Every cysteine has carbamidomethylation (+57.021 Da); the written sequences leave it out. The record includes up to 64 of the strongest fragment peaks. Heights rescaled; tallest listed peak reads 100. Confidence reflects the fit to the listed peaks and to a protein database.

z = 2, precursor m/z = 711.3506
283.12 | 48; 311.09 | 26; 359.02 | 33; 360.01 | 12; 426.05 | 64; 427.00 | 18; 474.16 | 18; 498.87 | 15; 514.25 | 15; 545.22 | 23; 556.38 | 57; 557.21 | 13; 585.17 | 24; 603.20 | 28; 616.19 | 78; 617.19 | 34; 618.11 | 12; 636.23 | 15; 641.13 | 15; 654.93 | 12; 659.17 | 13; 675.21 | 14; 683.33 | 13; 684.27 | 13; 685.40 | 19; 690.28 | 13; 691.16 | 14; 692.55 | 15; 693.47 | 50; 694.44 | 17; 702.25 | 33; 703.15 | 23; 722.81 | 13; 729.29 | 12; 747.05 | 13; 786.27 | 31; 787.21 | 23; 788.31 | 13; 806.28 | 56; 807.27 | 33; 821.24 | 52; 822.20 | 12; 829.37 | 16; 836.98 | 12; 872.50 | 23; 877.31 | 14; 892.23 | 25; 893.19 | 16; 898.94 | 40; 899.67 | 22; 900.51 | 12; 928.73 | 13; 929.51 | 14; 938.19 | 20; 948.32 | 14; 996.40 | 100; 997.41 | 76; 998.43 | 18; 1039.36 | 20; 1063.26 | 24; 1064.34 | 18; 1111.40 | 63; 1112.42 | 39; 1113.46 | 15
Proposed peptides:
* YFDPLGLAADPDK, 99%
Calculated mass: 1420.6874 Da
Precursor error: -0.6 ppm
Bonds covered: 8 of 12
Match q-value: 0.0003
Residues the ladder does not order: Y1-F2, P4-L5, P11-K13
Marked peaks: 283.12 a2+ | 311.09 b2+ | 359.02 y3+ | 426.05 b3+ | 427.00 b3+ 13C | 474.16 y4+ | 498.87 y10++ | 545.22 y5+ | 556.38 y11++ | 616.19 y6+ | 617.19 y6+ 13C | 636.23 b5+ | 675.21 b6-H2O+ | 702.25 precursor-H2O++ | 729.29 y7+ | 786.27 y8+ | 806.28 b7+ | 807.27 b7+ 13C | 877.31 b8+ | 948.32 b9+ | 996.40 y10+ | 997.41 y10+ 13C | 1063.26 b10+ | 1064.34 b10+ 13C | 1111.40 y11+ | 1112.42 y11+ 13C

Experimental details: The sample was digested using trypsin. Fragmentation mode: CID. Fragment tolerance: 0.5 m/z.